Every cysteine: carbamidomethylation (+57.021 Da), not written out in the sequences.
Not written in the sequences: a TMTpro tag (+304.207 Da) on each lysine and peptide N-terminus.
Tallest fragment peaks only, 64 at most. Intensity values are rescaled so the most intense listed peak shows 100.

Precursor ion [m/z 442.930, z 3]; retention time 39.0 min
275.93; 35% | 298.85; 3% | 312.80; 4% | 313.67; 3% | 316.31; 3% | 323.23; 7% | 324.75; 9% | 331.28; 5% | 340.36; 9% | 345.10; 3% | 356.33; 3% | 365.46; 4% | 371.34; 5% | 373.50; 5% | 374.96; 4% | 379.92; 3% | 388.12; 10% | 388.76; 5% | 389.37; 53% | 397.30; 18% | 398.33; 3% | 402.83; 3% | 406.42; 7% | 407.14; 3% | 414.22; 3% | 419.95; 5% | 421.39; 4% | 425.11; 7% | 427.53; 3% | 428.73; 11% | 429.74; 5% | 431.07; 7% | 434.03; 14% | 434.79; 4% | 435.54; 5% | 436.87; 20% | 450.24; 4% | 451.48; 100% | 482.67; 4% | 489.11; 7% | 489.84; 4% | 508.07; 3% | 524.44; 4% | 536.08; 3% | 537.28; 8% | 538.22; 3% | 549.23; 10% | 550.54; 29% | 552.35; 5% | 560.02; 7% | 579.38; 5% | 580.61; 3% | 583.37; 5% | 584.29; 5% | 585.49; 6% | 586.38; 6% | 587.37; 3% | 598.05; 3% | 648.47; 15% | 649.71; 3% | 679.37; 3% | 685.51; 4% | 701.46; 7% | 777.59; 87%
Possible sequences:
* VFPEVLYR 70%
Neutral mass: 1325.768 Da
Peak labels:
275.93; 35% y4++ | 298.85; 3% none | 312.80; 4% none | 313.67; 3% none | 316.31; 3% none | 323.23; 7% none | 324.75; 9% none | 331.28; 5% none | 340.36; 9% y5++ | 345.10; 3% none | 356.33; 3% none | 365.46; 4% none | 371.34; 5% none | 373.50; 5% none | 374.96; 4% none | 379.92; 3% none | 388.12; 10% none | 388.76; 5% none | 389.37; 53% none | 397.30; 18% none | 398.33; 3% none | 402.83; 3% none | 406.42; 7% none | 407.14; 3% none | 414.22; 3% none | 419.95; 5% none | 421.39; 4% none | 425.11; 7% none | 427.53; 3% none | 428.73; 11% none | 429.74; 5% none | 431.07; 7% none | 434.03; 14% none | 434.79; 4% none | 435.54; 5% none | 436.87; 20% none | 450.24; 4% none | 451.48; 100% y3 | 482.67; 4% none | 489.11; 7% none | 489.84; 4% none | 508.07; 3% none | 524.44; 4% none | 536.08; 3% none | 537.28; 8% none | 538.22; 3% none | 549.23; 10% none | 550.54; 29% y4 | 552.35; 5% none | 560.02; 7% none | 579.38; 5% none | 580.61; 3% none | 583.37; 5% none | 584.29; 5% none | 585.49; 6% none | 586.38; 6% none | 587.37; 3% none | 598.05; 3% none | 648.47; 15% b3 | 649.71; 3% none | 679.37; 3% none | 685.51; 4% none | 701.46; 7% none | 777.59; 87% b4

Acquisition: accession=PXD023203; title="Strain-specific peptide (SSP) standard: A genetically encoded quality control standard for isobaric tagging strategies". Material from Mus musculus was analysed. The protein sample was treated with trypsin for digestion. Run on Orbitrap Eclipse, fragmented with CID. Fragment masses are of low resolution, good to about 0.5 m/z.